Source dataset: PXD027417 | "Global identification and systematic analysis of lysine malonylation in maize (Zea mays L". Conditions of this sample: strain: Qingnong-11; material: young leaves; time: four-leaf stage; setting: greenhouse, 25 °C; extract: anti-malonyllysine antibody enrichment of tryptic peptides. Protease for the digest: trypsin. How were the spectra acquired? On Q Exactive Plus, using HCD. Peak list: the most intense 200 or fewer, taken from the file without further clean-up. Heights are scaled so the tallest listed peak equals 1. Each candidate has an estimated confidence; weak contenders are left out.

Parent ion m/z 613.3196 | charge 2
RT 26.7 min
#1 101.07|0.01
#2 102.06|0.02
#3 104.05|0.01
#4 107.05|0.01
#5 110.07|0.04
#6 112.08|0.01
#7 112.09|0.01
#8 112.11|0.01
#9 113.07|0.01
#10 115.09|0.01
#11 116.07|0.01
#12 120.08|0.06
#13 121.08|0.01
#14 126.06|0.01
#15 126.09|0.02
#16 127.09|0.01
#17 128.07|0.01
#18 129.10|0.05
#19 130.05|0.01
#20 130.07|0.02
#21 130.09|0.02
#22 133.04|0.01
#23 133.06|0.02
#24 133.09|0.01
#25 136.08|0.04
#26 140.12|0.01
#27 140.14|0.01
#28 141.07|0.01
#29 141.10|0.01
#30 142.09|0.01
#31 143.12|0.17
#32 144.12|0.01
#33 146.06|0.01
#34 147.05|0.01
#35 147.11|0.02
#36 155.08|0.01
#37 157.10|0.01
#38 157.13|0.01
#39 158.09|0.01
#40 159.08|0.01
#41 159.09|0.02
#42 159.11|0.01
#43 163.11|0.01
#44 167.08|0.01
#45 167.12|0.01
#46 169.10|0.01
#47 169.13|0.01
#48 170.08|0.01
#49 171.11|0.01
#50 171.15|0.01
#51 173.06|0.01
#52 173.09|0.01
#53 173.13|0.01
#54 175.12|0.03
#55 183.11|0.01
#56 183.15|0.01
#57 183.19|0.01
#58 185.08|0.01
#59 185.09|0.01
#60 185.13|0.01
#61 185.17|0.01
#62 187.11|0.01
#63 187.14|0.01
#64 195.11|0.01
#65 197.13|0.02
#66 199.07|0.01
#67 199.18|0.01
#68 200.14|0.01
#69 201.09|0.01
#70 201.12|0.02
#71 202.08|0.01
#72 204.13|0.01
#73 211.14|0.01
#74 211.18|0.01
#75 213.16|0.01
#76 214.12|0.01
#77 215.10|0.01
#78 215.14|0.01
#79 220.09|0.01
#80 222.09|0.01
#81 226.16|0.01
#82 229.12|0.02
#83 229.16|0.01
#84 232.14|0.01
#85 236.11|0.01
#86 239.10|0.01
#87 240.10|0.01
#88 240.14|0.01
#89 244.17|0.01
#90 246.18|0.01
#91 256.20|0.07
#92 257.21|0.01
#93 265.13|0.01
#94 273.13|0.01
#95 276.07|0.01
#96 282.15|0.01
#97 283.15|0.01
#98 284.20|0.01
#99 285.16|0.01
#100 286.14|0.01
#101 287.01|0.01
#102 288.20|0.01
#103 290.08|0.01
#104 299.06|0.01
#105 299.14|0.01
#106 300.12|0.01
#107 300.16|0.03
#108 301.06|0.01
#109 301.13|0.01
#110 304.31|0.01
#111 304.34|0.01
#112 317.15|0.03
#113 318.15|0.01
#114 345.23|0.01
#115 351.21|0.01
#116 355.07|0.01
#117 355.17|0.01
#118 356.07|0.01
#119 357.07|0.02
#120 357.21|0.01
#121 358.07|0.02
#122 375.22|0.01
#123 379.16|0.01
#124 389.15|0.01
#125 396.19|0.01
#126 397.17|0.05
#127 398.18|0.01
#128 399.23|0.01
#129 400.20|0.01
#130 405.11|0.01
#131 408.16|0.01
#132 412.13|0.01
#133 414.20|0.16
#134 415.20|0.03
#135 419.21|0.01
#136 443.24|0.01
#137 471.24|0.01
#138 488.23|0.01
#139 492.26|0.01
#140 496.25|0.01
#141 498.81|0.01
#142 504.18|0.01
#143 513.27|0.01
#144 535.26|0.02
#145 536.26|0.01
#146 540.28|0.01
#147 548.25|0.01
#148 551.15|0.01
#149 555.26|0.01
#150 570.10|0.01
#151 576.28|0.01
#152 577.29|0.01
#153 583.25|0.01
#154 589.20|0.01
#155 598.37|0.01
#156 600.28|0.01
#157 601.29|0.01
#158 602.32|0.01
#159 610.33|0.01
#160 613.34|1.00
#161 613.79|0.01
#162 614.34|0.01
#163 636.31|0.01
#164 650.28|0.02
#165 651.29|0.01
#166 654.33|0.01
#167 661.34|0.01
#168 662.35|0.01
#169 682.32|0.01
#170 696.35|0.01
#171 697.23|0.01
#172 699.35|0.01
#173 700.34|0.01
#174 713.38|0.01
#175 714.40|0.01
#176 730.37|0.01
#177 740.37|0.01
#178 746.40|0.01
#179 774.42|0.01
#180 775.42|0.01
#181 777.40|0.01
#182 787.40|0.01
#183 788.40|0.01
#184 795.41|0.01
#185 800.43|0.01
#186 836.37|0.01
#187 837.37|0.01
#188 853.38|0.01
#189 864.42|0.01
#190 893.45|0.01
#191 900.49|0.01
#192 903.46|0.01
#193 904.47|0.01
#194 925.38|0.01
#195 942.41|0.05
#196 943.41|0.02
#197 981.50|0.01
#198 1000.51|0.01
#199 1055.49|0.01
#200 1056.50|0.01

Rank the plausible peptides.
VEAVNWIPPSN
How sure: very high

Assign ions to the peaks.
imm. E = 102.06; y_1 = 133.06; imm. W = 159.09; a_2 = 201.12; y_2-H2O = 202.08; y_2 = 220.09; b_2 = 229.12; b_3-H2O = 282.15; b_3-H2O 13C = 283.15; AVN internal = 285.16; y_3-H2O = 299.14; y_3-NH3 = 300.12; b_3 = 300.16; y_3 = 317.15; y_3 13C = 318.15; y_4-H2O = 396.19; y_4-NH3 = 397.17; y_4-NH3 13C = 398.18; b_4 = 399.23; VNW internal = 400.20; y_4 = 414.20; y_4 13C = 415.20; AVNW internal = 471.24; b_5 = 513.27; b_6-NH3 = 682.32; y_6-NH3 = 696.35; b_6 = 699.35; b_6 13C = 700.34; b_7-NH3 = 795.41

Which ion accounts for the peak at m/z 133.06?
mz=133.06; ion=y_1; description=the last residue (N), charge 1+

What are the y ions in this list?
y1, y2, y3 and y4.